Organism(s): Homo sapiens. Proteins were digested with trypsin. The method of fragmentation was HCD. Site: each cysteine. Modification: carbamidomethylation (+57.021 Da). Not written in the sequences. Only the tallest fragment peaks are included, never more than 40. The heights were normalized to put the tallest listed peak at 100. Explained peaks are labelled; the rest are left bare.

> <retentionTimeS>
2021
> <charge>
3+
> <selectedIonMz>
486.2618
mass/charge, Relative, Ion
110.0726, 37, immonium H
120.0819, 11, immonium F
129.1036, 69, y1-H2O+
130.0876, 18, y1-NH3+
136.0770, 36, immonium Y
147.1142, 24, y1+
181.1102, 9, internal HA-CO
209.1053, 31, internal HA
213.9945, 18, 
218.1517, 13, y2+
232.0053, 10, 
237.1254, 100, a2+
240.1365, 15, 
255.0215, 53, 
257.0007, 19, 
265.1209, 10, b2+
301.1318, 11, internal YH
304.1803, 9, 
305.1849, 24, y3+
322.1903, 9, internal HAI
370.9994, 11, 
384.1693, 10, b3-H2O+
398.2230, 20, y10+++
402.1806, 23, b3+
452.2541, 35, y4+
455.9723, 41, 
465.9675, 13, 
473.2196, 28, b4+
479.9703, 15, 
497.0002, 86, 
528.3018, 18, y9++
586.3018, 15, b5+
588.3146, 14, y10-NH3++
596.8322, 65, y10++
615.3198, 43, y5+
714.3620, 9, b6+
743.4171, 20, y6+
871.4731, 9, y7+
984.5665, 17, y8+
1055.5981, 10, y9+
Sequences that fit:
  TYHAIQKYFSAK | 99%
Mods: none
Precursor error: +8.6 ppm
Matched intensity: 72%
Bonds covered: 10 of 11
From protein: ATP-dependent RNA helicase SUPV3L1, mitochondrial (SUPV3L1, Q8IYB8)
Residues: 214-225